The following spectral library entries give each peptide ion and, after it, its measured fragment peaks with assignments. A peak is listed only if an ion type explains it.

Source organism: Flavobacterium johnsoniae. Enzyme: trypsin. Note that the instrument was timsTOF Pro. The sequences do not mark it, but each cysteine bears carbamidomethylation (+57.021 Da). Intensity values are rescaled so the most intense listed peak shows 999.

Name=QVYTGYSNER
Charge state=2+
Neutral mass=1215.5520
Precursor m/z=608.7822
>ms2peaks
989.432 ... 999 [y8]
971.429 ... 59 [y8-H2O]
826.369 ... 781 [y7]
725.323 ... 897 [y6]
668.297 ... 470 [y5]
532.242 ... 197 [b5-NH3]
531.256 ... 72 [b5-H2O]
505.232 ... 275 [y4]
475.217 ... 120 [b4-NH3]
474.225 ... 71 [b4-H2O]
413.687 ... 77 [y7++]
//
Certainty: 99%

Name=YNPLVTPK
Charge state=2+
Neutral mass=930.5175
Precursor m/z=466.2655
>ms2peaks
750.446 ... 44 [y7-H2O]
654.418 ... 999 [y6]
557.363 ... 260 [y5]
444.284 ... 78 [y4]
345.209 ... 127 [y3]
310.208 ... 153 [PLV internal]
278.109 ... 106 [b2]
261.085 ... 72 [b2-NH3]
250.121 ... 54 [a2]
244.164 ... 115 [y2]
//
Certainty: 90%